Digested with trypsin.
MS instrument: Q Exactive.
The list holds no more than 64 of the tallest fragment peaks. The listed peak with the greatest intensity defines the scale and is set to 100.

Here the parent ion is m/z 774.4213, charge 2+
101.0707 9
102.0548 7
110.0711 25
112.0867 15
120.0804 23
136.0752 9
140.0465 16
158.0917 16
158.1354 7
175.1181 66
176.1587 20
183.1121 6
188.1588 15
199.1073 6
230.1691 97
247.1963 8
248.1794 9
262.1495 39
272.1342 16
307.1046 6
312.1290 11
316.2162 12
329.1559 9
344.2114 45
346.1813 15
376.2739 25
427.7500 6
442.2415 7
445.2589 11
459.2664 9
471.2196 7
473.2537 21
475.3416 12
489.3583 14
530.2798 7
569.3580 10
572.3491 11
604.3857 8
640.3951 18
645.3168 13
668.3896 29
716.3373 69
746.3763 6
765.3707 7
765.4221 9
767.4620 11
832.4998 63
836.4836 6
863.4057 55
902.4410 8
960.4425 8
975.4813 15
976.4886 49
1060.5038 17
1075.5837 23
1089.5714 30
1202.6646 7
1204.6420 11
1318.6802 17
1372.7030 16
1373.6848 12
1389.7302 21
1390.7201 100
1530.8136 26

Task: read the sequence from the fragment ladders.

The neutral mass of the precursor (m/z 774.4213, 2+) is 1546.828 Da.

y fragments, read from the C-terminus, starting with one water and one proton (19.018):
y1 175.1181: +156.1003 = R
y3 346.1813: +171.0632 = a gap that fits G + N (order open)
y4 459.2664: +113.0851 = L/I
y5 572.3491: +113.0827 = L/I
y7 832.4998: +260.1507 = a gap that fits F + L/I (order open)
y 1075.5837: +243.0839 = a gap that fits D + Q, or E + N, or G + W (order open)
MH+ minus the last y ion: 472.25 = a gap that fits D + Q, or E + N, or G + W, after taking off the terminal +229.16 (order open)

b-ion series, N-terminus onward, starting at 1.007 (a proton):
b1 344.2114: +343.2041 = N with the terminal +229.16
b2 473.2537: +129.0423 = E
b3 530.2798: +57.0261 = G
b5 716.3373: +186.0575 = a gap that fits A + D, or E + G (order open)
b6 863.4057: +147.0684 = F
b7 976.4886: +113.0829 = L/I
b8 1089.5714: +113.0828 = L/I
b9 1202.6646: +113.0932 = L/I
End of the b ladder to MH+ - H2O: 327.16 = a gap that this step does not resolve

Combined: (tmt)-NEG<186.0575>FLLL<171.0632>R. These steps give only the mass of each gap. Read L as L or I.

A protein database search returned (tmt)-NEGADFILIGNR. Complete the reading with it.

186.0575 = AD (calculated 186.064)
171.0632 = GN (calculated 171.064)
Calculated mass 1546.831 Da; observed 1546.828 Da.

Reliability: 99%
Peaks accounted for: 175.1181 -> y1, 346.1813 -> y3, 459.2664 -> y4, 572.3491 -> y5, 832.4998 -> y7, 1075.5837 -> y10, 344.2114 -> b1, 473.2537 -> b2, 530.2798 -> b3, 716.3373 -> b5, 863.4057 -> b6, 976.4886 -> b7, 1089.5714 -> b8, 1202.6646 -> b9, 158.0917 -> y1-NH3, 272.1342 -> y2-NH3, 329.1559 -> y3-NH3, 442.2415 -> y4-NH3, 316.2162 -> a1, 445.2589 -> a2, 102.0548 -> immonium E, 112.0867 -> immonium R-NH3, 120.0804 -> immonium F, 230.1691 -> intact tag